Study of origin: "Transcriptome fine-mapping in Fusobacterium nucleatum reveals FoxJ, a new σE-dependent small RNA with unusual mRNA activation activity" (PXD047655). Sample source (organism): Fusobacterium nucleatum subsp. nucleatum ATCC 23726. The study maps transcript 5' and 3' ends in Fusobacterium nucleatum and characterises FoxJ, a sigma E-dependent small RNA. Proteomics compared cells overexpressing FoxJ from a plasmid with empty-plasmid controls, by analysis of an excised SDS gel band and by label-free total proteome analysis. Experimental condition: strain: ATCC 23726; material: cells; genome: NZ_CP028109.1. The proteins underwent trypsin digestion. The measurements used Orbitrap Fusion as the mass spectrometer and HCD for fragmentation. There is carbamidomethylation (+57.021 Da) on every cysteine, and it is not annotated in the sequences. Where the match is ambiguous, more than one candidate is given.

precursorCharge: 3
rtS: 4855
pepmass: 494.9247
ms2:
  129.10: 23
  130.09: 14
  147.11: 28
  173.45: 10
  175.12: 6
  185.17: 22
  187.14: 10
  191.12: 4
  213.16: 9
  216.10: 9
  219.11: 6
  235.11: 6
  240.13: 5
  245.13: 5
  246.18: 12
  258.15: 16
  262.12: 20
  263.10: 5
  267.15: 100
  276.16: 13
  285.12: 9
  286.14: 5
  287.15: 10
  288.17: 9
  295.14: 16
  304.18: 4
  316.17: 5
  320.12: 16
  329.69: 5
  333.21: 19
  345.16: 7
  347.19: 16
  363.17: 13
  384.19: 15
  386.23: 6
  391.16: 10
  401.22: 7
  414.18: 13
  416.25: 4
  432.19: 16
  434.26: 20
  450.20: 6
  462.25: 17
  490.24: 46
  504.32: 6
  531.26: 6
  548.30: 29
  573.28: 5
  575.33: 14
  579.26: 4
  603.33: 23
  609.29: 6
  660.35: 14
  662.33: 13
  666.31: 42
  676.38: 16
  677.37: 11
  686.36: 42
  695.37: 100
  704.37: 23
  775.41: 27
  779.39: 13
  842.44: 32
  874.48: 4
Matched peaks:
| m/z | ion |
|---|---|
| 490.24 | b4 |
| 686.36 | b6-H2O |
| 666.31 | y6 |
| 147.11 | y1 |
| 129.10 | y1-H2O |
| 704.37 | b6 |
| 603.33 | b5 |
| 462.25 | a4 |
| 320.12 | internal GDF |
| 347.19 | y3 |
| 676.38 | a6 |
| 258.15 | y2-H2O |
| 130.09 | y1-NH3 |
| 575.33 | a5 |
| 779.39 | y7 |
| 276.16 | y2 |
| 391.16 | internal GDFA |
| 287.15 | b2-NH3 |
| 609.29 | y5 |
| 286.14 | internal LGD |
| 874.48 | b8 |
| 304.18 | b2 |
Suggested sequence: FRGELTLGDFAEK [0.99]
Modified residues: none
Theoretical neutral mass: 1481.7514 Da
Matched intensity: 38%
Protein: Translation initiation factor IF-2 (infB, Q8R5Z1)
Organism: Fusobacterium nucleatum
Probably co-isolated: FFFNTSVK, charge 2, m/z 495.26; its peaks: y2 246.18, b2 295.14, y3 333.21, y4 434.26, y5 548.30, y6 695.37, y7 842.44